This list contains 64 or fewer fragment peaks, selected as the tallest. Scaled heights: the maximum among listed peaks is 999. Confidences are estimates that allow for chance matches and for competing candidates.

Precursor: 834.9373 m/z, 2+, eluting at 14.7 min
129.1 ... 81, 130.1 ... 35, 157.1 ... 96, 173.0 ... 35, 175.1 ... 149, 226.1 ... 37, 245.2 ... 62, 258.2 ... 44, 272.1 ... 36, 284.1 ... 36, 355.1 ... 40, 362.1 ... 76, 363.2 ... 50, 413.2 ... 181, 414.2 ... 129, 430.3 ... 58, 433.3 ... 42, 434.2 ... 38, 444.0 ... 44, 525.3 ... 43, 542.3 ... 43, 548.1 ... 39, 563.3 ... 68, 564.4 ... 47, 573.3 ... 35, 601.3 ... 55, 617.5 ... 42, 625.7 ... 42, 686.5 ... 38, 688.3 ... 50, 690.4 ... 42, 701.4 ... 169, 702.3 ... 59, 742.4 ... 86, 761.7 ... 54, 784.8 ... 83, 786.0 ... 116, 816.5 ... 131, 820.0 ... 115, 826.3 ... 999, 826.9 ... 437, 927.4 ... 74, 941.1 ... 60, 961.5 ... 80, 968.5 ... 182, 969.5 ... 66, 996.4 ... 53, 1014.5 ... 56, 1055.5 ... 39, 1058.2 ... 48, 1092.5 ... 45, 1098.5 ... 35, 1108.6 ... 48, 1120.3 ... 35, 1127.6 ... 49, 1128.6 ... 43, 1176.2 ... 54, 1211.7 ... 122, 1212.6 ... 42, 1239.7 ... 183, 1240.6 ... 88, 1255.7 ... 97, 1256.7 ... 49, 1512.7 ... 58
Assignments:
a(1)	129.1
y(1)-H2O	157.1
y(1)	175.1
y(2)-NH3	245.2
y(4)-NH3	413.2
b(3)	414.2
y(4)	430.3
b(4)-NH3	525.3
b(4)	542.3
y(7)	701.4
y(7)+i	702.3
b(6)	742.4
prec-H2O(2+)	826.3
prec-NH3(2+)	826.9
y(9)	927.4
b(8)	968.5
b(8)+i	969.5
y(10)	1014.5
b(10)-H2O	1108.6
y(11)	1127.6
y(11)+i	1128.6
a(11)	1211.7
b(11)	1239.7
b(11)+i	1240.6
y(12)	1255.7
y(12)+i	1256.7
y(14)	1512.7
Likeliest peptide: RQEQLSPEGTLPASR (99%)
Modified residues: none | Calculated monoisotopic mass: 1667.8591 Da | Cleavages seen: 8 of 14 | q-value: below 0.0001 | Measured neutral mass: 1667.860 Da | Stretches of unproven order: Q2-E3, P7-E8, G9-L11, P12-S14

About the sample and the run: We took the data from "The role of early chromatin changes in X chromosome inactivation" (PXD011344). Origin (species): Mus musculus. Digested with trypsin. The peptide ions were fragmented by HCD; the mass spectrometer was Orbitrap Fusion. MS2 resolution: low (0.5 m/z tolerance).